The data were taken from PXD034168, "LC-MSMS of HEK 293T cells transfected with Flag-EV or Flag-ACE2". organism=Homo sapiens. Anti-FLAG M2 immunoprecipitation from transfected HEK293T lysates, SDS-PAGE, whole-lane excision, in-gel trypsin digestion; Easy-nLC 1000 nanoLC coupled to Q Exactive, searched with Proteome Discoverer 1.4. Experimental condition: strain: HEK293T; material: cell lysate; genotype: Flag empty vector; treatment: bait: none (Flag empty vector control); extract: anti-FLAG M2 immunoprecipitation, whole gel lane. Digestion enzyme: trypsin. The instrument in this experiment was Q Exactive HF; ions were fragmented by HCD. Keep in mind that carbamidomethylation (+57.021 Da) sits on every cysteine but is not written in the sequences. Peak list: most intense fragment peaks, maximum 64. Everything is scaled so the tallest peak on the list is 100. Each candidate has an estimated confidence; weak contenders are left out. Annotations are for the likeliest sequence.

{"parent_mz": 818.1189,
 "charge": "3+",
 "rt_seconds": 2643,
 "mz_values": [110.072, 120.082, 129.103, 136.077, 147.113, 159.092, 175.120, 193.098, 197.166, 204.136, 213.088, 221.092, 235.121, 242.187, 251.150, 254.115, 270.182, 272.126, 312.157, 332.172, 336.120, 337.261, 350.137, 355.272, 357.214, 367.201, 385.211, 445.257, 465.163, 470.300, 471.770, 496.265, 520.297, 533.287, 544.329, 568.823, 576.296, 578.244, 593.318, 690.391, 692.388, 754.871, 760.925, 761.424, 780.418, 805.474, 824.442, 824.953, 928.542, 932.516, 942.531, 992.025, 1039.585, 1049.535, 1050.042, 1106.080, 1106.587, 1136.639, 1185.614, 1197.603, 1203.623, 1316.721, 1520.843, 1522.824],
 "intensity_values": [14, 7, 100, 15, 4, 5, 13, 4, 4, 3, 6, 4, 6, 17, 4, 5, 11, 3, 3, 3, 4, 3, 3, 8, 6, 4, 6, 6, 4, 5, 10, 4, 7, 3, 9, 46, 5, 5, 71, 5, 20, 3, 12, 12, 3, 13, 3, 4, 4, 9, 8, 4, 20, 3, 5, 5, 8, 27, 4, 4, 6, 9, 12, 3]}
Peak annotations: 175.120 [y1 +R], 496.265 [y4 +PSH], 593.318 [y5 +P], 692.388 [y6 +V], 805.474 [y7 +L], 942.531 [y8 +H], 471.770 [y8++], 1039.585 [y9 +P], 520.297 [y9++], 1136.639 [y10 +P], 568.823 [y10++], 1520.843 [y14], 760.925 [y14++], 992.025 [y18++], 1106.080 [y20++ +LD], 242.187 [b2 +IK], 355.272 [b3 +L], 470.300 [b4 +D], 690.391 [b6 +GY], 932.516 [b8 +EL], 1203.623 [b11 +PSS], 1316.721 [b12 +L], 824.442 [b15++ +PPH], 576.296 [y5-NH3], 337.261 [b3-H2O], 1185.614 [b11-H2O], 193.098 [internal GY-CO], 221.092 [internal GY], 235.121 [internal PH], 251.150 [internal HL], 254.115 [internal PSS-H2O], 272.126 [internal PSS], 332.172 [internal PPH], 336.120 [internal DGY], 350.137 [internal GYE], 357.214 [internal KLD], 385.211 [internal LPSS], 445.257 [internal LPPH], 465.163 [internal DGYE], 544.329 [internal PPHLV], 110.072 [imm(H)], 136.077 [imm(Y)], 761.424 [y14++ isotope], 1106.587 [y20++ isotope]
Interpretation: IKLDGYELPSSLPPHLVPPSHR - 99%
PTMs: none
Molecular formula: C113H178N30O31
Theoretical neutral mass: 2451.3274 Da
Precursor mass error: +3.0 ppm
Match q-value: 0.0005
Species: Homo sapiens
Observed mass: 2451.335 Da
Residues the ladder does not order: I1-K2, G5-Y6, E7-L8, P9-S11, P19-H21